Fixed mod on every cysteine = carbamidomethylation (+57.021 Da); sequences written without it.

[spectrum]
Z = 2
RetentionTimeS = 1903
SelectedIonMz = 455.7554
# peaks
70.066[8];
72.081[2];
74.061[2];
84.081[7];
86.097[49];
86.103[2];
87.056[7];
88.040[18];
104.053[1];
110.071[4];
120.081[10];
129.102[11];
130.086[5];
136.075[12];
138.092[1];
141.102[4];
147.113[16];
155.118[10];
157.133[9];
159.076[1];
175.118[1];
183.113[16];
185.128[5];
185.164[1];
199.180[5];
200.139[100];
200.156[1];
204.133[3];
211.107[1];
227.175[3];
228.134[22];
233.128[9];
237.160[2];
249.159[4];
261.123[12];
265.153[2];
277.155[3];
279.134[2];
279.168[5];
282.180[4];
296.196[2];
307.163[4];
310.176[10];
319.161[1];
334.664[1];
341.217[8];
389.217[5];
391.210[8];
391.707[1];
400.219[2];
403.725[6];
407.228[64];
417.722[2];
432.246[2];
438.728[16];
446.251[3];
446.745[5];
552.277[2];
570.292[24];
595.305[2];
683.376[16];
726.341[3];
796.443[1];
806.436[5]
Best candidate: NLLYPYK (secure)
PTMs: none; Error: +0.3 ppm; Explained intensity: 71%; Measured neutral mass: 909.496 Da
Annotated peaks: 147.113 (y1+) | 310.176 (y2+) | 407.228 (y3+) | 570.292 (y4+) | 683.376 (y5+) | 228.134 (b2+) | 341.217 (b3+) | 129.102 (y1-H2O+) | 130.086 (y1-NH3+) | 389.217 (y3-H2O+) | 552.277 (y4-H2O+) | 211.107 (b2-NH3+) | 87.056 (a1+) | 200.139 (a2+) | 446.745 (p-H2O++) | 199.180 (int. LL-CO) | 227.175 (int. LL) | 233.128 (int. YP-CO) | 249.159 (int. LY-CO) | 261.123 (int. YP) | 277.155 (int. LY) | 70.066 (imm P) | 84.081 (imm K-NH3) | 86.097 (imm L/I) | 136.075 (imm Y)

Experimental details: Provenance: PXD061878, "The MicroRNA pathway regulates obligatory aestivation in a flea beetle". The material is from Psylliodes chrysocephalus. Sample conditions: material: whole body, adult females (pool of 4). Peptides were generated by digestion with trypsin. How were the spectra acquired? On Q Exactive, using HCD.